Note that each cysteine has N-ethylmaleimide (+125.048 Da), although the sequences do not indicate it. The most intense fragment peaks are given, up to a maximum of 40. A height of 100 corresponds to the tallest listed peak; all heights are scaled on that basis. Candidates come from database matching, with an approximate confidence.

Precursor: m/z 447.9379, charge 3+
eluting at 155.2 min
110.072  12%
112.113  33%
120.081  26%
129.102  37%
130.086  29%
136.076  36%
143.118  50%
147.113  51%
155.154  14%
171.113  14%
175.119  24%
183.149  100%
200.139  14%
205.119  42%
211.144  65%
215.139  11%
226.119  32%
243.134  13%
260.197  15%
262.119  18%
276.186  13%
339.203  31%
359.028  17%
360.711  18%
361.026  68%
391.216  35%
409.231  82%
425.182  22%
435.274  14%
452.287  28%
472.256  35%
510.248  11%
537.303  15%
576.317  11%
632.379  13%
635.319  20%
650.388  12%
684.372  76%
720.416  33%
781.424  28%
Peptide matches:
#1 GLPQIIPTLPHR (confidence 90%)
Modifications: none
Elemental formula: C62H104N18O15
Theoretical neutral mass: 1340.7929 Da
Mass error: -0.7 ppm
Cleavages seen: 4 of 11
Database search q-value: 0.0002
Precursor neutral mass: 1340.792 Da
Fragment ions: 110.072 is Imm-H, 143.118 is a(2), 171.113 is b(2), 175.119 is y(1), 205.119 is y(3)++, 339.203 is int. LPQ, 360.711 is y(6)++, 409.231 is y(3), 452.287 is int. LPQI, 650.388 is int. PQIIPT, 720.416 is y(6)

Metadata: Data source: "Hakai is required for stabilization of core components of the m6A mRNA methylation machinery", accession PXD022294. Sample source (organism): Drosophila melanogaster. Sample conditions: strain: S2R+; material: cells; genotype: control knockdown (lacZ dsRNA). Digested with trypsin. MS2 spectra: HCD, acquired on Q Exactive Plus.